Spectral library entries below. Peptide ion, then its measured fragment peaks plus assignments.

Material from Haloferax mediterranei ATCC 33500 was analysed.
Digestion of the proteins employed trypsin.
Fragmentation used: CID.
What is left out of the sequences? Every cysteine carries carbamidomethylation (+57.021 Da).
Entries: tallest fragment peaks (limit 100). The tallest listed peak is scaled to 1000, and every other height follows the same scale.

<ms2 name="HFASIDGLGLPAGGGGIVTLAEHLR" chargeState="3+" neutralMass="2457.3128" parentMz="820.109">
<mass_to_charge>70.063 72.081 73.082 78.967 86.095 87.054 90.975 107.045 110.069 138.065 158.965 159.075 175.119 226.082 230.048 243.130 263.098 283.136 312.154 356.172 369.177 421.210 428.243 469.775 478.230 489.712 510.264 528.283 554.305 583.335 595.787 604.301 606.299 612.357 618.834 625.340 636.330 640.362 641.992 648.518 648.944 668.294 671.308 709.708 709.831 711.762 723.134 724.402 724.904 726.661 741.827 747.412 748.689 748.998 749.420 751.303 756.818 757.842 770.358 780.741 781.640 786.725 787.271 787.915 789.356 790.309 803.275 805.349 805.707 806.024 808.392 809.459 810.661 811.348 813.732 814.078 814.352 815.652 816.772 831.818 837.410 839.478 846.007 850.493 854.397 861.960 876.446 880.422 898.450 901.942 914.154 938.540 953.110 963.411 999.411 1000.941 1011.526 1018.393 1079.582 1447.793</mass_to_charge>
<intensity>190 353 108 168 943 302 137 125 277 128 129 130 245 120 104 240 181 154 141 146 118 174 128 439 148 106 179 141 146 176 112 157 181 295 122 242 123 146 173 175 118 103 159 199 104 102 180 835 1000 151 199 119 107 139 136 174 103 192 173 160 128 115 142 170 141 126 149 136 135 130 140 167 149 156 140 295 171 135 114 136 130 229 106 105 174 123 130 162 317 170 160 142 142 214 150 108 431 109 139 149</intensity>
<annotation>"imm P" "imm V" "" "" "imm L/I" "" "" "" "imm H" "" "" "" "y(1)" "" "" "" "" "" "" "b(3)" "" "b(8)++" "" "y(8)++" "" "" "" "" "y(4)" "y(11)++" "" "" "" "" "b(13)++" "y(5)" "" "y(13)++" "" "" "" "" "b(6)" "" "" "" "" "y(15)++" "y(15)++ 13C" "" "" "" "" "" "" "" "" "" "" "" "" "" "" "" "" "" "" "" "" "" "" "y(17)++" "" "" "" "" "" "" "" "" "" "y(7)" "" "" "" "" "" "b(9)-H2O" "b(9)" "" "" "y(8)" "" "" "" "" "b(10)" "" "" "y(15)"</annotation>
</ms2>
Estimated confidence: very strong, 99%